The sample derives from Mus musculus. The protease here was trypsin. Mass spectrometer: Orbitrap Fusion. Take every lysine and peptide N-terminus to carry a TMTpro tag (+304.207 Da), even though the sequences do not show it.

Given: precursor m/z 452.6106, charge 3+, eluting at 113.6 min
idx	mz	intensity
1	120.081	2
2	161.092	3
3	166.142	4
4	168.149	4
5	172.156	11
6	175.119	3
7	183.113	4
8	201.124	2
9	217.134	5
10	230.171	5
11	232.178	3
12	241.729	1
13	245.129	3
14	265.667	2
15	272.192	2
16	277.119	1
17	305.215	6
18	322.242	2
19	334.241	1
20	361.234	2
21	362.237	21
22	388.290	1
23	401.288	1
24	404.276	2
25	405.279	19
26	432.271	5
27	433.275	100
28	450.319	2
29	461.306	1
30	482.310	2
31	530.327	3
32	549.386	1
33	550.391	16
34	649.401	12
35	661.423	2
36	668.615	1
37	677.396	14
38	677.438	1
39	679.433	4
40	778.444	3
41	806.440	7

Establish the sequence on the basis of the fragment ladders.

The precursor at m/z 452.6106, charge 3+, has a neutral mass of 1354.810 Da.

b ions read from the N-terminal end; the starting point is a proton (1.007):
b1 362.237: +361.230 = G with the terminal +304.21
b2 433.275: +71.038 = A
b3 530.327: +97.052 = P
b4 677.396: +147.069 = F
b5 806.440: +129.044 = E
How far from the last b ion to MH+ minus water? 531.37 = perhaps K(+304.21) + V (order unknown)

These singly charged ions give only part of the sequence: GAPFE[531.37 Da].

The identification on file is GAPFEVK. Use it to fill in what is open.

VK[TMTpro] accounts for the 531.37 gap (calc. 531.371).
Peptide mass: 1354.811 Da (calculated).

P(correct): 0.98
Peaks accounted for:
Imm-F 120.081
int PF-28 217.134
int PF 245.129
int FE 277.119
intact tag 305.215
a1 334.241
b1 362.237
a2 405.279
b2 433.275
b3 530.327
y2 550.391
a4 649.401
y3-18 661.423
b4 677.396
y3 679.433
a5 778.444
b5 806.440